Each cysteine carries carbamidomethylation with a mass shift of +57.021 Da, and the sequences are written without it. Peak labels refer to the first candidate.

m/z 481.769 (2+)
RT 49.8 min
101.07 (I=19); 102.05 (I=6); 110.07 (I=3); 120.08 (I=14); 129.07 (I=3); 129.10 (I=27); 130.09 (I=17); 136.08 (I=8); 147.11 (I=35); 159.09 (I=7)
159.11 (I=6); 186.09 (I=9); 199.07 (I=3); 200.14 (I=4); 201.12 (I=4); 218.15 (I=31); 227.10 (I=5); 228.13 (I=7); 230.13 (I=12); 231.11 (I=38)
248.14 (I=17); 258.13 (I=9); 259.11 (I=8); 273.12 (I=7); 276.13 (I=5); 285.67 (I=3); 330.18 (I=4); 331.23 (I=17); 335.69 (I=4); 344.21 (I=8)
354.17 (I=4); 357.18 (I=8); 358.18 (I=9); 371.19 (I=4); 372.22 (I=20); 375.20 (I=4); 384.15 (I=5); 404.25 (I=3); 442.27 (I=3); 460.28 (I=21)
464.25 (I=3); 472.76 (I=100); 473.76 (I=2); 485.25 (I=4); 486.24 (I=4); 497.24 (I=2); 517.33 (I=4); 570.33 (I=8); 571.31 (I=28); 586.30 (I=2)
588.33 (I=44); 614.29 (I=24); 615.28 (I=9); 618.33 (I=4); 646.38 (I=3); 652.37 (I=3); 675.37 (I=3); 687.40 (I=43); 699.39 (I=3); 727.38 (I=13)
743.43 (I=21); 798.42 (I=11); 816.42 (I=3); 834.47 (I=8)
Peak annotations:
mz,ion
147.11,y1 +K
218.15,y2 +A
331.23,y3 +L
460.28,y4 +E
588.33,y5 +Q
687.40,y6 +V
344.21,y6 2+
834.47,y7 +F
276.13,b2 +QF
375.20,b3 +V
816.42,b7
129.10,y1-H2O
130.09,y1-NH3
200.14,y2-H2O
201.12,y2-NH3
442.27,y4-H2O
570.33,y5-H2O
571.31,y5-NH3
285.67,y5-H2O 2+
335.69,y6-NH3 2+
258.13,b2-H2O
259.11,b2-NH3
358.18,b3-NH3
485.25,b4-H2O
614.29,b5-H2O
727.38,b6-H2O
798.42,b7-H2O
101.07,a1
248.14,a2
472.76,prec-H2O 2+
228.13,int VQ
371.19,int QEL
102.05,imm E
120.08,imm F
Candidate sequences:
1) QFVQELAK [99%]
Mods: none
Molecular formula: C44H71N11O13
Calculated monoisotopic mass: 961.5233 Da
Share of listed intensity explained: 73%
Bond coverage: 7 of 7
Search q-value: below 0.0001
Measured neutral mass: 961.523 Da

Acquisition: Peptides were generated by digestion with trypsin. Acquired on Orbitrap Exploris 480 with HCD.